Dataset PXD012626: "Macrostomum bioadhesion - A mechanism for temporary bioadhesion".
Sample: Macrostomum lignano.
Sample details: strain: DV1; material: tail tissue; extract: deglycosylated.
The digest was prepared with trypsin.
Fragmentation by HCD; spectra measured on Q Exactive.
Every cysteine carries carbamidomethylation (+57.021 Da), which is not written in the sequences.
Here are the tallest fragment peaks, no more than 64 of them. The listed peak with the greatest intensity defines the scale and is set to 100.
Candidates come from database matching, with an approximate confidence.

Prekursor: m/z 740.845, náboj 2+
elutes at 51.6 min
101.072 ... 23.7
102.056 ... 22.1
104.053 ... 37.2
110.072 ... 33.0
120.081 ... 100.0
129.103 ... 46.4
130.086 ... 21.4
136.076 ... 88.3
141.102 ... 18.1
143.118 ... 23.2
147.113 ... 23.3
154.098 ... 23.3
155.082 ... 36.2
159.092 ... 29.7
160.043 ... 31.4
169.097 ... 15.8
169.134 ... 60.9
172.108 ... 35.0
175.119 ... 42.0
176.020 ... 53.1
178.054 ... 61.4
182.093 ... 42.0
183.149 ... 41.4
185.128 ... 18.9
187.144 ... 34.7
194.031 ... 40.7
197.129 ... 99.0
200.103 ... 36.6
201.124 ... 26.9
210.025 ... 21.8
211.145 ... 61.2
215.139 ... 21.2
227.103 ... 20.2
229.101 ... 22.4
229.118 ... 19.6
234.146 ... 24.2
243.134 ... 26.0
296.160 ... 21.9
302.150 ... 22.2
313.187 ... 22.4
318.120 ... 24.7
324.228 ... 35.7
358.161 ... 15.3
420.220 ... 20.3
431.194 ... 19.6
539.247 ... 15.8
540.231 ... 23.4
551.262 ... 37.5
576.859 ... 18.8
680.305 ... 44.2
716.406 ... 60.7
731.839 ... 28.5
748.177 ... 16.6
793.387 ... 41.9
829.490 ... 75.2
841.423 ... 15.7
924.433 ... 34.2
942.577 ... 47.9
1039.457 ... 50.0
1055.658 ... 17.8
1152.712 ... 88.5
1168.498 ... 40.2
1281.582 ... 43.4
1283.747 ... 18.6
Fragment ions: 175.12 -> y_1 +R; 420.22 -> y_4 +ASS; 551.26 -> y_5 +M; 680.31 -> y_6 +E; 793.39 -> y_7 +L; 924.43 -> y_8 +M; 1039.46 -> y_9 +D; 1168.50 -> y_10 +E; 1281.58 -> y_11 +L; 200.10 -> b_2 +QA; 313.19 -> b_3 +L; 182.09 -> b_2-H2O; 296.16 -> b_3-NH3; 539.25 -> b_5-H2O; 540.23 -> b_5-NH3; 101.07 -> a_1; 172.11 -> a_2; 731.84 -> precursor-H2O 2+; 358.16 -> int LED; 102.06 -> immonium E; 104.05 -> immonium M
Suggested sequence: QALEDMLEMASSR
Estimated confidence: secure, 99%
Could also be: nothing close
Elemental formula: C59H101N17O23S2
Bond coverage: 9 of 12
Measured neutral mass: 1479.675 Da
Residues whose order the peaks leave open: Q1-A2, A10-S12